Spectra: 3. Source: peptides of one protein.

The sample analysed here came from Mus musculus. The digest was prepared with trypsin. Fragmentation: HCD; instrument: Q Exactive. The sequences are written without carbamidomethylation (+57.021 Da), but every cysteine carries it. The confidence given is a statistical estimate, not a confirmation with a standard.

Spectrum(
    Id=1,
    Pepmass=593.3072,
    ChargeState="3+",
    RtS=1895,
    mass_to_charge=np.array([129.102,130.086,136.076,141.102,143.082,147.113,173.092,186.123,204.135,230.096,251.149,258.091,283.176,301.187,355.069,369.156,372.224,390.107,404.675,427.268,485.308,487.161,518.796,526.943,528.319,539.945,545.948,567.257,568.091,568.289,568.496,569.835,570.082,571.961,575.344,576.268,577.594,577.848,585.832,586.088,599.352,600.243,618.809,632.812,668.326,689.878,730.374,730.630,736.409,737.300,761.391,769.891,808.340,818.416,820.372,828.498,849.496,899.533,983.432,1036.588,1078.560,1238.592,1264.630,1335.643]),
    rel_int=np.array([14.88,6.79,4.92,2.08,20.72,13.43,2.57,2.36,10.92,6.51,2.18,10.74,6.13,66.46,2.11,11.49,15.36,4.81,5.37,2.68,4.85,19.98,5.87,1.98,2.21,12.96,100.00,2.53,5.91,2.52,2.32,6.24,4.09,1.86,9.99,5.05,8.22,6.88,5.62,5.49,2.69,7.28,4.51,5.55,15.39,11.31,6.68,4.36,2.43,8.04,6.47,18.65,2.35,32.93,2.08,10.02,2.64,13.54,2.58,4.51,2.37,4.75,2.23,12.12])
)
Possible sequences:
1) AAPCNDLHATK(+114.04)LAPGK (prob. 99%)
Fragment assignments: {"y1-H2O": 129.102, "y1-NH3": 130.086, "b2": 143.082, "y1": 147.113, "internal-AT": 173.092, "y2-H2O": 186.123, "y2": 204.135, "internal-PC-CO": 230.096, "internal-LH": 251.149, "internal-PC": 258.091, "y3-H2O": 283.176, "y3": 301.187, "y4": 372.224, "internal-CND": 390.107, "internal-K(+114.04)LA": 427.268, "y5": 485.308, "internal-PCND": 487.161, "y9^2": 518.796, "y14^3": 545.948, "y10^2": 575.344, "internal-PCNDL": 600.243, "y12^2": 689.878, "internal-PCNDLH": 737.300, "y13^2": 769.891, "y14^2": 818.416, "y7": 828.498, "y8": 899.533, "y9": 1036.588}

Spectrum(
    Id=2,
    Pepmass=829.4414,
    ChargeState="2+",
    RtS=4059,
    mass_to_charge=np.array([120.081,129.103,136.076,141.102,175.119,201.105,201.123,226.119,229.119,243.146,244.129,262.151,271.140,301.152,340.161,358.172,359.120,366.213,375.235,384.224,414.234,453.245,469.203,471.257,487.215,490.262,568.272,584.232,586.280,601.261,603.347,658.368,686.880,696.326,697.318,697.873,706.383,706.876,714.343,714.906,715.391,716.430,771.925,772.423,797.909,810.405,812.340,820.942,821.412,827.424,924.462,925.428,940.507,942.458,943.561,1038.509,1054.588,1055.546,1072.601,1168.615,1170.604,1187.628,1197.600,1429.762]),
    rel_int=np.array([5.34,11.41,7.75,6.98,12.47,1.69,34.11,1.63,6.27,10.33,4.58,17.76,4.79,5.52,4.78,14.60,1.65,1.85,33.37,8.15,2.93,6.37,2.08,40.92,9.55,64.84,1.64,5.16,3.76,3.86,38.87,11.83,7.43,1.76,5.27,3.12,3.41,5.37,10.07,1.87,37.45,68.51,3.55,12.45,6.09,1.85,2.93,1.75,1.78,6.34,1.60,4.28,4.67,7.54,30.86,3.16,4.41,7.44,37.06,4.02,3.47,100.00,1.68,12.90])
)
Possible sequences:
1) DIK(+114.04)DENILIDLSR (prob. 99%)
Fragment assignments: {"y1": 175.119, "a2": 201.123, "b2": 229.119, "y2": 262.151, "internal-K(+114.04)D": 358.172, "internal-DEN": 359.120, "y3": 375.235, "b3-H2O": 453.245, "internal-K(+114.04)DE-H2O": 469.203, "b3": 471.257, "internal-K(+114.04)DE": 487.215, "y4": 490.262, "b4-H2O": 568.272, "b4": 586.280, "internal-K(+114.04)DEN": 601.261, "y5": 603.347, "b5-H2O": 697.318, "y11-H2O^2": 706.383, "y11-NH3^2": 706.876, "y11^2": 715.391, "y6": 716.430, "y12^2": 771.925, "b6-NH3": 812.340, "b7-NH3": 925.428, "b7": 942.458, "y8": 943.561, "b8-NH3": 1038.509, "y9-H2O": 1054.588, "b8": 1055.546, "y9": 1072.601, "b9": 1168.615, "y10-NH3": 1170.604, "y10": 1187.628, "y11": 1429.762}

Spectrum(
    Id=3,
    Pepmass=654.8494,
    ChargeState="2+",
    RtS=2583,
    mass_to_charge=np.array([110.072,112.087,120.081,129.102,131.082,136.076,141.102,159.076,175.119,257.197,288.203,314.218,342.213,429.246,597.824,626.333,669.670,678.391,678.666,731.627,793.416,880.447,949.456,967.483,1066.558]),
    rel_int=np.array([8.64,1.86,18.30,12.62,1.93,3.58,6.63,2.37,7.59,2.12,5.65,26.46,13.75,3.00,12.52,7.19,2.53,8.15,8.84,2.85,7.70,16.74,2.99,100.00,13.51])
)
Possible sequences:
1) K(+114.04)VSSDFSGVIR (prob. 99%)
Fragment assignments: {"imm R-NH3": 112.087, "imm F": 120.081, "y1": 175.119, "y2": 288.203, "a2": 314.218, "b2": 342.213, "b3": 429.246, "y6": 678.391, "y7": 793.416, "y8": 880.447, "y9": 967.483, "y10": 1066.558}

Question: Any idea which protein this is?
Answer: Serine/threonine-protein kinase pim-1 (Pim1, P06803).

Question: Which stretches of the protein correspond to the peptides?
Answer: AAPCNDLHATKLAPGK (14-29), KVSSDFSGVIR (95-105), DIKDENILIDLSR (167-179).

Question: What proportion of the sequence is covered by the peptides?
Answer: 13% (40 of 313 residues).